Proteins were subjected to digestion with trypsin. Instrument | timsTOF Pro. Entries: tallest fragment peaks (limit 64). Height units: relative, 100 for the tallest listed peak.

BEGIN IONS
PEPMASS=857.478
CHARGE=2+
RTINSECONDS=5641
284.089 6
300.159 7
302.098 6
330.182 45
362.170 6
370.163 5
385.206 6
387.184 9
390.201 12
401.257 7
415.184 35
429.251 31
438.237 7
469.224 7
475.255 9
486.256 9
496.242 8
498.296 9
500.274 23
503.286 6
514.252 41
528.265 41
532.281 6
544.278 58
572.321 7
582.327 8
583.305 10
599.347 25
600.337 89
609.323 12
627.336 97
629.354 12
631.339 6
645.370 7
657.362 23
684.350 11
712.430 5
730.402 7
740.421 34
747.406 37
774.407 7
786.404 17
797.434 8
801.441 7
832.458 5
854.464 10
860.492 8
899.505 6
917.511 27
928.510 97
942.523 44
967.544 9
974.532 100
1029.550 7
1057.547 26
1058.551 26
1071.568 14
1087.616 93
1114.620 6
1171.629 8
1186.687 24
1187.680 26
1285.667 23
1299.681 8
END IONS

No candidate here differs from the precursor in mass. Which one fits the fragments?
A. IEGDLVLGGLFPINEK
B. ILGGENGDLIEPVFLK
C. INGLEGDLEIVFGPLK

Final answer: A, IEGDLVLGGLFPINEK.

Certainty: near certain, 99%
Assignments:
284.089 → int EGD-H2O
300.159 → b3+
302.098 → int EGD
385.206 → int GDLV
390.201 → y3+
415.184 → b4+
486.256 → y4-NH3+
500.274 → a5+
503.286 → y4+
528.265 → b5+
582.327 → y5-H2O+
583.305 → y5-NH3+
600.337 → y5+
609.323 → b6-H2O+
627.336 → b6+
712.430 → a7+
740.421 → b7+
747.406 → y6+
797.434 → b8+
854.464 → b9+
860.492 → y7+
899.505 → y8-H2O+
917.511 → y8+
967.544 → b10+
974.532 → y9+
1087.616 → y10+
1114.620 → b11+
1186.687 → y11+
Likely co-fragmented peptide: AVFVDLEPTVIDEIR [z=2] - b5+ 532.281, b7+ 774.407, y8+ 942.523, b10+ 1071.568, b12+ 1299.681